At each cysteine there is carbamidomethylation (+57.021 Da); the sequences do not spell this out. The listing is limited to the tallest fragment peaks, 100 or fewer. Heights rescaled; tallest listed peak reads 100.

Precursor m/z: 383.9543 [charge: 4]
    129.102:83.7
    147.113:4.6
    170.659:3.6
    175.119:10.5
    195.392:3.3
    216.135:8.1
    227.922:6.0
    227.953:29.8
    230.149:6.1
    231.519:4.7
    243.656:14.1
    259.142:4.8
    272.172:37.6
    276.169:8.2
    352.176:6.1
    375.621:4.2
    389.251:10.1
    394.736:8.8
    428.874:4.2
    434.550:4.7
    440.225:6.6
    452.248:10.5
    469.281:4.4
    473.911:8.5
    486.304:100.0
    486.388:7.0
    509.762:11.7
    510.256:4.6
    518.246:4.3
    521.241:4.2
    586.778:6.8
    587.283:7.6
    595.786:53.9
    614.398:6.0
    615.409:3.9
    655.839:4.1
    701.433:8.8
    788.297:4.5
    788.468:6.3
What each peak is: 486.30: y4, 595.79: y11++, 243.66: y4++, 509.76: y9++, 175.12: y1, 452.25: y8++, 389.25: y3, 701.43: y6, 394.74: y7++, 473.91: y13+++, 276.17: y2, 216.14: int SK, 587.28: y11-H2O++ isotope, 586.78: y11-H2O++, 440.23: y12+++, 788.47: y7, 230.15: int TK, 614.40: y5, 259.14: y2-NH3, 469.28: y4-NH3
Assignment: LTKGDDDSSKPITR - very strong, 99%
Modifications: none | Bond coverage: 12 of 13 | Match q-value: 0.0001 | Stretches of unproven order: G4-D5

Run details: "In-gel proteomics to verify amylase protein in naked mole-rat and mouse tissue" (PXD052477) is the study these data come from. Species listed for the study: Mus musculus and Heterocephalus glaber. Sample details: extract: in-gel tryptic digest. The proteins were cleaved with trypsin. MS/MS on Orbitrap Exploris 480, fragmentation by HCD.